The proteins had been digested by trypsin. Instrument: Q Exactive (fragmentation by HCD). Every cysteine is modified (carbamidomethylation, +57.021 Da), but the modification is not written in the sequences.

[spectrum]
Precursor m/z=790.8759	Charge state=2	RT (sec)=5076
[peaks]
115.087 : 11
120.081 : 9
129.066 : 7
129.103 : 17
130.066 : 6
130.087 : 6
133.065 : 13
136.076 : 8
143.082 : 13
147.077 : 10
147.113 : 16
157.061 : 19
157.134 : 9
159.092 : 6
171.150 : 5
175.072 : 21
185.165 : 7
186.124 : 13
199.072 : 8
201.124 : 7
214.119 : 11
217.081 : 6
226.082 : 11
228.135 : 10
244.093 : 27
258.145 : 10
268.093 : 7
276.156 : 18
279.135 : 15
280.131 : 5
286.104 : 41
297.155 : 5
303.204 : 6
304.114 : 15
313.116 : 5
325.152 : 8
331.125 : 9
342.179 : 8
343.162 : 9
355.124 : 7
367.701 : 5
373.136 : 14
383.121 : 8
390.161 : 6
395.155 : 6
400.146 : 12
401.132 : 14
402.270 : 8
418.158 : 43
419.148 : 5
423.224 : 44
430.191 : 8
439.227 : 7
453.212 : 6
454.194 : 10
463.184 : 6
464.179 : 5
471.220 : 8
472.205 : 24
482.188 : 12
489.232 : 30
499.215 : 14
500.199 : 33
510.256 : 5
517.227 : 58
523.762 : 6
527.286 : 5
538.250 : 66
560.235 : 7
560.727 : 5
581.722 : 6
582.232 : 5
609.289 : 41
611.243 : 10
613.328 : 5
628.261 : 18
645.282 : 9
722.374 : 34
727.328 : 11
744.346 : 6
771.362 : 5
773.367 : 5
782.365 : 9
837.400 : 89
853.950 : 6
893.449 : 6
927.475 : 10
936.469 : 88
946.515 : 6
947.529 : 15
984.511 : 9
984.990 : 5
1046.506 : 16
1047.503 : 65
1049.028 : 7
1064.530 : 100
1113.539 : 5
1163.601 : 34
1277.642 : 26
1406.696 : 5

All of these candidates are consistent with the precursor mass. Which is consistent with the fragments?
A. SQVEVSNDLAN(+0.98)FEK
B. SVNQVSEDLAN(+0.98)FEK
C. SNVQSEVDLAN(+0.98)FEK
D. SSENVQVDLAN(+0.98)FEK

D, SSENVQVDLAN(+0.98)FEK. Matched b and y ions by option: 8 for A, 8 for B, 10 for C and 17 for D.

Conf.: high, 99%
Interpreted peaks:
y(9)	1064.530
y(7)	837.400
y(8)	936.469
y(4)	538.250
y(9)-NH3	1047.503
b(5)	517.227
y(3)	423.224
b(4)	418.158
b(3)-H2O	286.104
y(5)	609.289
y(6)	722.374
y(10)	1163.601
b(5)-NH3	500.199
a(5)	489.232
internal EN	244.093
y(11)	1277.642
b(2)	175.072
b(2)-H2O	157.061
y(2)	276.156
b(6)-NH3	628.261
y(1)-H2O	129.103
y(1)	147.113
b(3)	304.114
b(5)-H2O	499.215
b(4)-NH3	401.132
internal NV-CO	186.124
b(4)-H2O	400.146
internal NV	214.119
internal EN-H2O	226.082
b(7)-NH3	727.328
y(2)-H2O	258.145
internal VQ	228.135
a(2)	147.077
precursor-NH3^2+	782.365
b(6)	645.282
internal ENV	343.162
internal SEN	331.125
imm. F	120.081
internal NVQ	342.179
internal SE-H2O	199.072
internal SENV	430.191
internal ENVQ	471.220
internal ENV-H2O	325.152
y(9)-H2O^2+	523.762
y(1)-NH3	130.087
a(4)	390.161
internal AN(+0.98)FE	463.184
internal SE	217.081
y(12)	1406.696
internal SEN-H2O	313.116